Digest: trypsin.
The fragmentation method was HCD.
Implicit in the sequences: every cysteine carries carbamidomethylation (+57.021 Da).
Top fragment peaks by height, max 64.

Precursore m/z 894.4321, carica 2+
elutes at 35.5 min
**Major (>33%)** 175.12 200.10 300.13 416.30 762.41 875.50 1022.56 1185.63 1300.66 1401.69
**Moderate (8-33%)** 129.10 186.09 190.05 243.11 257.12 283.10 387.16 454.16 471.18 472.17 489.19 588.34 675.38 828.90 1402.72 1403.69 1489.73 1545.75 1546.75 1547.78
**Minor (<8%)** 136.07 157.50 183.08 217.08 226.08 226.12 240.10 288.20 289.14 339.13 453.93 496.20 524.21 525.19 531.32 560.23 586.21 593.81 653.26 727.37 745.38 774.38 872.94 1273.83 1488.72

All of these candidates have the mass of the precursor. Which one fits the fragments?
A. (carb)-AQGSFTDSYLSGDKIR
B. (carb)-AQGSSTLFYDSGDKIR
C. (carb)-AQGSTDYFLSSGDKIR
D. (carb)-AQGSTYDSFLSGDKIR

C: (carb)-AQGSTDYFLSSGDKIR.

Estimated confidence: 0.99
Ions assigned:
- y7, 762.41
- y9, 1022.56
- y8, 875.50
- y10, 1185.63
- y3, 416.30
- b3, 300.13
- y1, 175.12
- y11, 1300.66
- y12, 1401.69
- b2, 243.11
- y6, 675.38
- y14 M+1, 1546.75
- y14, 1545.75
- y15-NH3²⁺, 828.90
- b5-NH3, 471.18
- internal QG, 186.09
- y5, 588.34
- b3-NH3, 283.10
- b4, 387.16
- y2, 288.20
- b2-NH3, 226.08
- imm. Y, 136.07
- internal TD, 217.08
- y7-NH3, 745.38
- y13, 1488.72
- y4, 531.32
- b6-NH3, 586.21